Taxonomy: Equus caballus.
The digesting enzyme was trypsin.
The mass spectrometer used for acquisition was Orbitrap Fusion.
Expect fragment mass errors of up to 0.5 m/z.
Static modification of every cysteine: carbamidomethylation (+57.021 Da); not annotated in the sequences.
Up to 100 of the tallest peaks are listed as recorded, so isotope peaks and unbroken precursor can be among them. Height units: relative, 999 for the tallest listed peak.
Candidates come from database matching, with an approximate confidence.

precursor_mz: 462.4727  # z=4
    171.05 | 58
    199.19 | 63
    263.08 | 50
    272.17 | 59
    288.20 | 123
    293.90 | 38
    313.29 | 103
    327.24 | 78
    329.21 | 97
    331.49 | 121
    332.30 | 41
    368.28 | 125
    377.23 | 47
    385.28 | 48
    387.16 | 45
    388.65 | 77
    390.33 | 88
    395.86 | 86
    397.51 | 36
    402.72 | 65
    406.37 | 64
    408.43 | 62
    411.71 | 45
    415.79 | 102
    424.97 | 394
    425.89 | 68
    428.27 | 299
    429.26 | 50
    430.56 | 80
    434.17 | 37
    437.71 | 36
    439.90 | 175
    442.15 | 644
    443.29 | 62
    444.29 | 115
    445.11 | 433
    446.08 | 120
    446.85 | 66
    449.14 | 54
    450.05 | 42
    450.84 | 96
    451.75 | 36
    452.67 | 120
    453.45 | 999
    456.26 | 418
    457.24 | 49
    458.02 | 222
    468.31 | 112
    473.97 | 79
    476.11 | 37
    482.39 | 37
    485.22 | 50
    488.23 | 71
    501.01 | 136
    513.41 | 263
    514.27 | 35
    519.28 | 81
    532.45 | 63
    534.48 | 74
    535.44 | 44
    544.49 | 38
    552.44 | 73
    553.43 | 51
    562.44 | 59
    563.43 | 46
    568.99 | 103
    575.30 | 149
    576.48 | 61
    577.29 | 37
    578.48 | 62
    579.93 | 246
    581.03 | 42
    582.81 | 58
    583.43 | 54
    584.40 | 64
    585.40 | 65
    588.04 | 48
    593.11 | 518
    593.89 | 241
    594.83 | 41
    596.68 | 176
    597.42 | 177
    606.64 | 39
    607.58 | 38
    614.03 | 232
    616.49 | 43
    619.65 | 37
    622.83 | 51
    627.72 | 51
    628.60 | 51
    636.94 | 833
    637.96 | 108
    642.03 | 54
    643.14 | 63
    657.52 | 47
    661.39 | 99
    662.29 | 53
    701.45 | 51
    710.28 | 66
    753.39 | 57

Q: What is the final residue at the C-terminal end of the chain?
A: Arginine, written R.

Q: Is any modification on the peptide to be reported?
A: Yes. Modification(s): oxidation on M8.

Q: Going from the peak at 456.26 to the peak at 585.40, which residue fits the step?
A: Taking the difference yields 129.14, in agreement with glutamate (E), residue mass 129.04.

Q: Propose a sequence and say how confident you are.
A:
1. RGDVFSCM(ox)VGHEALPR - 0.99

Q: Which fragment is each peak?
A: 272.17 is y2, 385.28 is y3, 456.26 is y4, 585.40 is y5, 439.90 is y8^2, 513.41 is y9^2, 593.11 is y10^2, 636.94 is y11^2, 424.97 is y11^3, 329.21 is b3, 428.27 is b4, 575.30 is b5, 288.20 is b5^2, 368.28 is y3-NH3, 458.02 is parent-H2O^4, 429.26 is b4 isotope, 457.24 is y4 isotope, 576.48 is b5 isotope

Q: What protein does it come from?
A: Ig-like domain-containing protein (A0A9L0SDG9), residues 339 to 354 (other genes whose proteins hold it: 8).